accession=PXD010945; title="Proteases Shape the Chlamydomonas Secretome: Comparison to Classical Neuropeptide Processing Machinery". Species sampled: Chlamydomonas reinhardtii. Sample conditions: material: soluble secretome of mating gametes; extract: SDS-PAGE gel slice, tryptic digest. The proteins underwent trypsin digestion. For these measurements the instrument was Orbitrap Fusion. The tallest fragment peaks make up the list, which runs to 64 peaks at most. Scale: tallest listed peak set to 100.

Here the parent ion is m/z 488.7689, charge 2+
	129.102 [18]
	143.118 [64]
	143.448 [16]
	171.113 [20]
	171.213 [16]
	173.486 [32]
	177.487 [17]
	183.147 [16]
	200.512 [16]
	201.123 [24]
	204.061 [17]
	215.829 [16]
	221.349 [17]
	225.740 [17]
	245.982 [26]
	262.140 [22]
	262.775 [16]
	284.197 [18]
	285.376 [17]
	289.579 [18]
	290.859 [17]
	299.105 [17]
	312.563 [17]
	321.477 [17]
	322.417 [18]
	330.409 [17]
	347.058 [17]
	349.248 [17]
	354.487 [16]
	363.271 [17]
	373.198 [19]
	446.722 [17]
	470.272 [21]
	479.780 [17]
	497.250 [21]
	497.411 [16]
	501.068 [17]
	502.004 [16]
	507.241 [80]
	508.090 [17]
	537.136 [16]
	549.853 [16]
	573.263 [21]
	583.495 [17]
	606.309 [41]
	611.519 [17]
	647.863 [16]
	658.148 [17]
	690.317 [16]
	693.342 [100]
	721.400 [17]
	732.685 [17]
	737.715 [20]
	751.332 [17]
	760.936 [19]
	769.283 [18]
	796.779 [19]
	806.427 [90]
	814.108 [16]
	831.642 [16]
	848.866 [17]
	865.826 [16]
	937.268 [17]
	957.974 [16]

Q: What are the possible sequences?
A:
1. GLLSVTGSDK | confident

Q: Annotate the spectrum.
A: y(7) 693.342 | y(8) 806.427 | y(5) 507.241 | a(2) 143.118 | y(6) 606.309 | y(2) 262.140 | b(2) 171.113 | b(3) 284.197 | y(1)-H2O 129.102

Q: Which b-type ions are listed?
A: b2 and b3.

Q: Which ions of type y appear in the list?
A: y2, y5, y6, y7 and y8.